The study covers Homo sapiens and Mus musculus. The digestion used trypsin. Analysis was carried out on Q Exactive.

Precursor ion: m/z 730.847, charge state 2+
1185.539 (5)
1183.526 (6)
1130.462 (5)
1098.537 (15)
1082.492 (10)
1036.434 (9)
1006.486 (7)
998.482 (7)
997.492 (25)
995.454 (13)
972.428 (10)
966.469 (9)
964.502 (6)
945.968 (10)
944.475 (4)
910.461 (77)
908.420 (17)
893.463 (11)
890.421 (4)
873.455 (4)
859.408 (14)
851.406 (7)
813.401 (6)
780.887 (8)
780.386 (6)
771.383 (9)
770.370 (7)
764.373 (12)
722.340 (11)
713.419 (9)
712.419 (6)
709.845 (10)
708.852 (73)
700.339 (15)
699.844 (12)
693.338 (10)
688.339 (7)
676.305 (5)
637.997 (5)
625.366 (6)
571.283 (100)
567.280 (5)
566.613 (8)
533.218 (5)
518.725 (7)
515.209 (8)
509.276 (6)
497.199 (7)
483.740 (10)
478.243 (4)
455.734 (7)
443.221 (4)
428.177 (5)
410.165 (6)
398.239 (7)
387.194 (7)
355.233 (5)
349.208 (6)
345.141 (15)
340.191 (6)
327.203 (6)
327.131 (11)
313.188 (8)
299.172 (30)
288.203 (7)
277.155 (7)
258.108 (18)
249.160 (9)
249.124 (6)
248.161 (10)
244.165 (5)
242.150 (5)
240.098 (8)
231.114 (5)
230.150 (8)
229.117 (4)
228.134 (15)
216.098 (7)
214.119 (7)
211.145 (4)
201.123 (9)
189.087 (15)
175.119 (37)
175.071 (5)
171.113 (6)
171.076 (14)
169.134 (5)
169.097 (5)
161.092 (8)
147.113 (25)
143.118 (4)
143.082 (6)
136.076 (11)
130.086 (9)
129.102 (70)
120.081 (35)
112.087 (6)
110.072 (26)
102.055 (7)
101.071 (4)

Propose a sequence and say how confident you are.
- TSSSTSPLEPPSDR (99%)

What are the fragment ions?
y5 (571.283) | y8 (910.461) | y1 (175.119) | y9 (997.492) | b3-18 (258.108) | b2 (189.087) | y10 (1098.537) | b4-18 (345.141) | b2-18 (171.076) | prec-17^2+ (722.340) | a2 (161.092) | imm E (102.055) | y8^2+ (455.734) | imm R-17 (112.087) | y7 (813.401) | b6-18 (533.218) | b9 (890.421)
Further peaks fit a co-eluting peptide: TKSENGLEFTSSGSANTETTK/3 at m/z 730.34, with y1 (147.113) | b2 (230.150) | y2 (248.161) | y3 (349.208) | y6 (693.338) | y7 (764.373) | y8 (851.406) | b9 (1006.486) | y11 (1082.492)